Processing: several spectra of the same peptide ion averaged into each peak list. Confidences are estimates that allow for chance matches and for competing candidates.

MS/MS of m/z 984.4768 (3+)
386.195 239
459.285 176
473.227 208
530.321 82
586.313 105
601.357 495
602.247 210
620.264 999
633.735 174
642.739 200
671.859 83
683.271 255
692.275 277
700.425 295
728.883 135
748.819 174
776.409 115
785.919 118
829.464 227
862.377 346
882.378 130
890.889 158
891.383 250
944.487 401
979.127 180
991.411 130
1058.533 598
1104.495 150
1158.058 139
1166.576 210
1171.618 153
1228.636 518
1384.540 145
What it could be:
#1 SGAAVSM(ox)PGM(ox)M(ox)DTVLNLGLNDEVAAGLAAK (probable)
Molecular formula: C122H207N33O45S3; Explained intensity: 64%; Bond coverage: 12 of 29; Protein match: Pyruvate, phosphate dikinase 1, chloroplastic (PPDK1, P11155); Residues: 169-198; Protein's organism: Zea mays; Residues whose order the peaks leave open: S1-V5, P8-L17, G26-K30
Fragment ions:
386.20: b5
459.29: y5
473.23: b6
530.32: y6
586.31: y12^2
601.36: y7
602.25: b7-H2O
620.26: b7
700.43: y8
776.41: y16-NH3^2
829.46: y9
944.49: y10
1058.53: y11
1158.06: y23-NH3^2
1166.58: y23^2
1171.62: y12
1228.64: y13

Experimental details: Organism of origin: Zea mays. Note that fragmentation was by CID.